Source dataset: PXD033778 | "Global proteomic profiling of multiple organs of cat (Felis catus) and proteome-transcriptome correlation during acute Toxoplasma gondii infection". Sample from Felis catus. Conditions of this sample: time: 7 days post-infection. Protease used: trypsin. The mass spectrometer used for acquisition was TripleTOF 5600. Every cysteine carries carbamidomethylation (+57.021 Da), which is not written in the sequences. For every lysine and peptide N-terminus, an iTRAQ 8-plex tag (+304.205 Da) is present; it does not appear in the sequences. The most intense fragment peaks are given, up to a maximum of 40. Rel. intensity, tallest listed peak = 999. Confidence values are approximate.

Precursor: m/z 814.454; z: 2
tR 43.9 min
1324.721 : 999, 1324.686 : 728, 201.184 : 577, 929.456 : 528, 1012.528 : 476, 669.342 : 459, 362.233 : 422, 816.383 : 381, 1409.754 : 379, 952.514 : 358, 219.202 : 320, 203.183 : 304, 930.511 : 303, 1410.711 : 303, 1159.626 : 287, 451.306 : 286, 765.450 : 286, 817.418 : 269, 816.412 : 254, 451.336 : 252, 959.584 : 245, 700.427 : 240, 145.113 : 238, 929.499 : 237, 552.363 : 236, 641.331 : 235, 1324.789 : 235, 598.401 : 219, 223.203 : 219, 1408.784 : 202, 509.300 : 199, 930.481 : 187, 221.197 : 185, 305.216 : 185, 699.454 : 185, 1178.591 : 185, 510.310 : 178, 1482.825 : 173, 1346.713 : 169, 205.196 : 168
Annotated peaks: y2 +FK 598.401; y5 +FIT 959.584; b1 +G 362.233; b2 +F 509.300; b3 +C 669.342; b4 +F 816.412; b5 +I 929.499; b6-H2O 1012.528; a3 641.331; tag ion 305.216
Sequences that fit:
* GFCFITFK (prob. 0.99)
PTMs: only the fixed ones | Molecular formula: C64[13C]14H118N16[15N]2O17S | Bond coverage: 6 of 7 | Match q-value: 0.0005 | Source protein: RRM domain-containing protein (HNRNPD, A0ABI7Z1L1) | Residues the ladder does not order: F7-K8